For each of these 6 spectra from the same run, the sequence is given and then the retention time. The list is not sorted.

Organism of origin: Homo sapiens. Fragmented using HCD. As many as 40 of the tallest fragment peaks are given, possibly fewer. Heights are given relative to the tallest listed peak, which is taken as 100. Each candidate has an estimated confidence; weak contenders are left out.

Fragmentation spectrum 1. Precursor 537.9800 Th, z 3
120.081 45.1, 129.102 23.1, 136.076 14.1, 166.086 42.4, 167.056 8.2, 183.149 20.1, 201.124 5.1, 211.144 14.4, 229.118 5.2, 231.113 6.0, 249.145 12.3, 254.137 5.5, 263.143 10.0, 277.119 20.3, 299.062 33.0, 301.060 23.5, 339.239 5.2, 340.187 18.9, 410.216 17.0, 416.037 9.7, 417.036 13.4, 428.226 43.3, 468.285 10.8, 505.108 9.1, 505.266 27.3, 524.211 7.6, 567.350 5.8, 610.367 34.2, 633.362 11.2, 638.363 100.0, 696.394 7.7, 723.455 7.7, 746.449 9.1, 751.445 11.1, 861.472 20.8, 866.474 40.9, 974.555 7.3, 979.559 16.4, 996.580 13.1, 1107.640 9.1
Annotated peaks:
  166.086 y1
  505.266 y4
  633.362 y5
  746.449 y6
  861.472 y7
  974.555 y8
  428.226 b4
  263.143 b5²⁺
  638.363 b6
  751.445 b7
  866.474 b8
  979.559 b9
  277.119 y2-H2O
  410.216 b4-H2O
  254.137 b5-H2O²⁺
  610.367 a6
  723.455 a7
  183.149 internal PL-CO
  201.124 internal ID-CO
  211.144 internal PL
  229.118 internal ID
  339.239 internal IKP
  340.187 internal PIE
  468.285 internal KPIE
  120.081 F immonium
Peptide: RPSSPLIDIKPIEF - 90%
Eluted at 53.6 min

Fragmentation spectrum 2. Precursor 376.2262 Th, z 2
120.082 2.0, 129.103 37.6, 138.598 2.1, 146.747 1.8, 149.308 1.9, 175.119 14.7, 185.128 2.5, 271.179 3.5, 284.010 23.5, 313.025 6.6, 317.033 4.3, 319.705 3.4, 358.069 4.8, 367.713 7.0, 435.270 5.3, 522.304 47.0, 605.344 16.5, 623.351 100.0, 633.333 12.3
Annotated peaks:
  175.119 y1
  435.270 y3
  522.304 y4
  623.351 y5
  271.179 y2-NH3
  605.344 y5-H2O
  367.713 precursor-NH3²⁺
  120.082 F immonium
Peptide: KTSFLR - 99%
Eluted at 19.3 min

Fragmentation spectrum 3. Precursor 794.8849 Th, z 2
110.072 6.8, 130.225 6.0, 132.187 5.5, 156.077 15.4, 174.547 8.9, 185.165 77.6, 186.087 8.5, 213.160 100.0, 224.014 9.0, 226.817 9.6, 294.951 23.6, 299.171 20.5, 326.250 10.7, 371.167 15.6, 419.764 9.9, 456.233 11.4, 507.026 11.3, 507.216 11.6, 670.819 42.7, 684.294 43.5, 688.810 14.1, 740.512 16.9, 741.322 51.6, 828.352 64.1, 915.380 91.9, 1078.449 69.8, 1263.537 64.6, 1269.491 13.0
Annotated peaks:
  156.077 y1
  371.167 y3
  684.294 y6
  741.322 y7
  828.352 y8
  915.380 y9
  1078.449 y10
  1263.537 y12
  688.810 y13²⁺
  213.160 b2
  326.250 b3
  185.165 a2
  186.087 internal GQ
  299.171 internal IGQ
  110.072 H immonium
Peptide: IVIGQYSSGPSETNH - 99%
Eluted at 31.2 min

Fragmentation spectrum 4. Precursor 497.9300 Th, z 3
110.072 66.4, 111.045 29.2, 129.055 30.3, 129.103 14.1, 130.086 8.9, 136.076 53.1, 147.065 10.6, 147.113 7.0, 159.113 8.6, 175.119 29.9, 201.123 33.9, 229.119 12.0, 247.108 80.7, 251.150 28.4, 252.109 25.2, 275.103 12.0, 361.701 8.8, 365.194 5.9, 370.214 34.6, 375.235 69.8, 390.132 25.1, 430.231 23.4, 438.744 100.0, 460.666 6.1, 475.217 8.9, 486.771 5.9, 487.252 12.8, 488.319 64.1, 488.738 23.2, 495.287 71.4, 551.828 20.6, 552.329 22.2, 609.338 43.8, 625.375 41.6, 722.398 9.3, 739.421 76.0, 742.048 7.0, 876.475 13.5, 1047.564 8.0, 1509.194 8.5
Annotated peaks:
  175.119 y1
  375.235 y3
  488.319 y4
  625.375 y5
  739.421 y6
  370.214 y6²⁺
  876.475 y7
  438.744 y7²⁺
  495.287 y8²⁺
  551.828 y9²⁺
  609.338 y10²⁺
  275.103 b2
  390.132 b3
  722.398 y6-NH3
  361.701 y6-NH3²⁺
  430.231 y7-NH3²⁺
  486.771 y8-NH3²⁺
  247.108 a2
  201.123 internal TV
  229.119 internal DL
  251.150 internal LH
  252.109 internal HN
  365.194 internal LHN
  110.072 H immonium
  136.076 Y immonium
  552.329 y9²⁺ isotope
Peptide: (-17.03)-QYDLLHNHLTVR - 99%
Eluted at 43.0 min

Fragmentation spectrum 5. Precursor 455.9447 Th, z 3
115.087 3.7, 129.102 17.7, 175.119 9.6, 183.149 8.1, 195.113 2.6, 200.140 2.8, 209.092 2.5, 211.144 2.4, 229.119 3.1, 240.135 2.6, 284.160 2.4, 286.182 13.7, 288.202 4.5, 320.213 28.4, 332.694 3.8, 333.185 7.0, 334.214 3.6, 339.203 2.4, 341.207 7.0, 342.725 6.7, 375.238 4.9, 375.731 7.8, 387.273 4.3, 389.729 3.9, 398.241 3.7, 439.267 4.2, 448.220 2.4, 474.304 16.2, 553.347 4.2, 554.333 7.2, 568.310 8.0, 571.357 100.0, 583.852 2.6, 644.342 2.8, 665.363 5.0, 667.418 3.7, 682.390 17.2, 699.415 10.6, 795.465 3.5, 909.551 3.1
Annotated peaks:
  175.119 y1
  288.202 y2
  387.273 y3
  474.304 y4
  571.357 y5
  286.182 y5²⁺
  699.415 y6
  909.551 y8
  583.852 y10²⁺
  200.140 b2
  554.333 b5
  667.418 b6
  334.214 b6²⁺
  795.465 b7
  398.241 b7²⁺
  553.347 y5-H2O
  682.390 y6-NH3
  341.207 y6-H2O²⁺
  439.267 b4-H2O
  389.729 b7-NH3²⁺
  183.149 internal PI-CO
  211.144 internal PI
  284.160 internal PSV
  339.203 internal PIQ
Peptide: AKKEPIQPSVLR - 99%
Eluted at 23.8 min

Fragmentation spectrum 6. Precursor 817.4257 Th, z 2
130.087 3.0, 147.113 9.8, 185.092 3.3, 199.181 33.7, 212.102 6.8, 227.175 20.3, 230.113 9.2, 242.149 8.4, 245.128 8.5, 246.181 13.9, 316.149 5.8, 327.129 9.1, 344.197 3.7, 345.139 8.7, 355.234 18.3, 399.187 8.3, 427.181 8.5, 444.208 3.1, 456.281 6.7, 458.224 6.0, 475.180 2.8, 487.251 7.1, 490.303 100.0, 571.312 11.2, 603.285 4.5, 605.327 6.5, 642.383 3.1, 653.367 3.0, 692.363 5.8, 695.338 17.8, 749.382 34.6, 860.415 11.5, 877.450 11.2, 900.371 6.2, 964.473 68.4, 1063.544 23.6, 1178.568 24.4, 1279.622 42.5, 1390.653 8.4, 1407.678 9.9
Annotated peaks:
  147.113 y1
  246.181 y2
  490.303 y4
  605.327 y5
  692.363 y6
  749.382 y7
  877.450 y8
  964.473 y9
  1063.544 y10
  1178.568 y11
  1279.622 y12
  1407.678 y13
  227.175 b2
  355.234 b3
  456.281 b4
  571.312 b5
  130.087 y1-NH3
  860.415 y8-NH3
  1390.653 y13-NH3
  695.338 y13-H2O²⁺
  199.181 a2
  212.102 internal QT-H2O
  230.113 internal QT
  242.149 internal LQ
  245.128 internal PF
  316.149 internal TDV
  327.129 internal QTD-H2O
  344.197 internal PFV
  345.139 internal QTD
  444.208 internal QTDV
  458.224 internal LQTD
Peptide: LLQTDVSQGSDPFVK - 99%
Eluted at 40.2 min